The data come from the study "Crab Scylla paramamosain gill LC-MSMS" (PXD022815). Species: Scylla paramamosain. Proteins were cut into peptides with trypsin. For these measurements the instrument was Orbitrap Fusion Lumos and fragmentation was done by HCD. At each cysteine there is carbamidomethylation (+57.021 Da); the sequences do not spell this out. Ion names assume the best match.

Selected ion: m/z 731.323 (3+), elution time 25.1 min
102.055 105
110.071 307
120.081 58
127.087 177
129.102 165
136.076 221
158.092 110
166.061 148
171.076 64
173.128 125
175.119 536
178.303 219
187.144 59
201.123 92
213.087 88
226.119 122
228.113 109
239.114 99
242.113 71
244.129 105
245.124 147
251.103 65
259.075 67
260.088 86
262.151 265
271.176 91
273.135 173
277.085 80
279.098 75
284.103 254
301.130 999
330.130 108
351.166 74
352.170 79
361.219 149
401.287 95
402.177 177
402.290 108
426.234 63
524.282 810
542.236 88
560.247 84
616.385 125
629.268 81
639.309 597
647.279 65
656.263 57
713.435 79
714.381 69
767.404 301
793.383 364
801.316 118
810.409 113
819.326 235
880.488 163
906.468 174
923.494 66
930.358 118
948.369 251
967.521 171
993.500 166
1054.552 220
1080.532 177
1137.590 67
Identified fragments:
* 102.06 = Imm-E
* 110.07 = Imm-H
* 136.08 = Imm-Y
* 158.09 = y1-NH3
* 173.13 = internal SL-CO
* 175.12 = y1
* 201.12 = internal SL
* 239.11 = internal HT
* 245.12 = y2-NH3
* 251.10 = internal DY-CO
* 259.08 = internal EM(+15.99)-H2O
* 260.09 = internal SGD
* 262.15 = y2
* 273.14 = a2
* 277.09 = internal EM(+15.99)
* 279.10 = internal DY
* 301.13 = b2
* 361.22 = y3
* 402.18 = b3
* 524.28 = y4
* 542.24 = b5-H2O
* 560.25 = b5
* 629.27 = b6-H2O
* 639.31 = y5
* 647.28 = b6
* 793.38 = y6-NH3
* 801.32 = b8-H2O
* 810.41 = y6
* 819.33 = b8
* 906.47 = y7-NH3
* 923.49 = y7
* 930.36 = b9-H2O
* 948.37 = b9
* 993.50 = y8-NH3
* 1080.53 = y9-NH3
Putative IDs:
1) YHTSASGDEM(+15.99)SSLK(+43.01)DYVSR (90%)
Chemical formula: C90H138N26O36S
Theoretical neutral mass: 2190.9488 Da
Share of listed intensity explained: 68%
Bonds covered: 13 of 18
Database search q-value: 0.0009
Measured neutral mass: 2190.947 Da